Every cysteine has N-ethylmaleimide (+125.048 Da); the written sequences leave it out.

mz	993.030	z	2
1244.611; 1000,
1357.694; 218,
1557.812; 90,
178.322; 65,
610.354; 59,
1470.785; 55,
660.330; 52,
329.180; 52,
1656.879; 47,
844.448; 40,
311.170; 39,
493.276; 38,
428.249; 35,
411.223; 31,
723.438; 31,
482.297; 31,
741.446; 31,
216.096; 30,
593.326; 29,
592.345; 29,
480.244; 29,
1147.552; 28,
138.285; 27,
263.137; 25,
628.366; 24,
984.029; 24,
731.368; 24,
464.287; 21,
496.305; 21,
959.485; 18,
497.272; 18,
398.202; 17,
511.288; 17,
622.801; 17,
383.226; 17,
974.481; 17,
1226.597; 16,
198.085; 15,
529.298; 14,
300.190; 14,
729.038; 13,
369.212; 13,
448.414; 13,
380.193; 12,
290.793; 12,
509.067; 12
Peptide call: QSIVSLLPSTDIAPESTAR, confident, 99%
Modifications: none
Elemental formula: C85H145N23O31
Intensity explained: 82%
Bond coverage: 11 of 18
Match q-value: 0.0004
Precursor neutral mass: 1984.045 Da
Order not shown by the fragments: Q1-S2, S9-T10, P14-R19
Interpreted peaks:
- b2-18, 198.085
- b2, 216.096
- int(SIV), 300.190
- b3-18, 311.170
- b3, 329.180
- b4-17, 411.223
- b4, 428.249
- y9^2, 480.244
- b5-18, 497.272
- b6-18, 610.354
- y12^2, 622.801
- b6, 628.366
- y6, 660.330
- b7-18, 723.438
- y7, 731.368
- b7, 741.446
- y8, 844.448
- y9, 959.485
- prec-18^2, 984.029
- y11, 1147.552
- y12-18, 1226.597
- y12, 1244.611
- y13, 1357.694
- y14, 1470.785
- y15, 1557.812
- y16, 1656.879

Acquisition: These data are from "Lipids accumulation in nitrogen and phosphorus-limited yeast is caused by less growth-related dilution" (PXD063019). Species in the dataset: Yarrowia lipolytica and Rhodotorula toruloides. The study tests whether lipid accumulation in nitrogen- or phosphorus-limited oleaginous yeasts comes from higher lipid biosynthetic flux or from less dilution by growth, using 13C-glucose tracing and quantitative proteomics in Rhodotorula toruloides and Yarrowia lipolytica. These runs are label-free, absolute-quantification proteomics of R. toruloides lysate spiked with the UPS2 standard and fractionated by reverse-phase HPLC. Enzymatic digestion was performed using trypsin. Fragmentation | HCD.